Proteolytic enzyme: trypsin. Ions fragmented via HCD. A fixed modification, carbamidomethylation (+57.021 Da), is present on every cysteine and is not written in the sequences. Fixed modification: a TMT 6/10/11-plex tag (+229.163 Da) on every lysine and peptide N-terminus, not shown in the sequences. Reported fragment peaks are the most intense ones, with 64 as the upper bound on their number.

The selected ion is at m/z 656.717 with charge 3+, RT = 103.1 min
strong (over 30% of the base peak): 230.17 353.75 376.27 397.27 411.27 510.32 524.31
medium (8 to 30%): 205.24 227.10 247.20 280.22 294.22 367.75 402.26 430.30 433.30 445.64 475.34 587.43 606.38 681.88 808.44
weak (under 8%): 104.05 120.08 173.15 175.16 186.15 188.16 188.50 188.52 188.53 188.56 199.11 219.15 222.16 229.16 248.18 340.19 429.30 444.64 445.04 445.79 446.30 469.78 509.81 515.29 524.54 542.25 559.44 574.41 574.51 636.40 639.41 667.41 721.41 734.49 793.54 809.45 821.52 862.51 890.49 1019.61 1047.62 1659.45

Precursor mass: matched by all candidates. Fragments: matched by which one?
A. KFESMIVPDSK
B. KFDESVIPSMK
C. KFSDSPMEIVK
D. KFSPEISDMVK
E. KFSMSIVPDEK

D

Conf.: 0.99
Annotation:
376.27,y1
475.34,y2
606.38,y3
721.41,y4
808.44,y5
587.43,b1
294.22,b1²⁺
734.49,b2
367.75,b2²⁺
821.52,b3
411.27,b3²⁺
1047.62,b5
524.31,b5²⁺
681.88,b8²⁺
402.26,b3-H2O²⁺
559.44,a1
793.54,a3
1019.61,a5
199.11,int PE-CO
227.10,int PE
542.25,int PEISD
104.05,imm(M)
120.08,imm(F)
230.17,cleaved tag
809.45,y5+i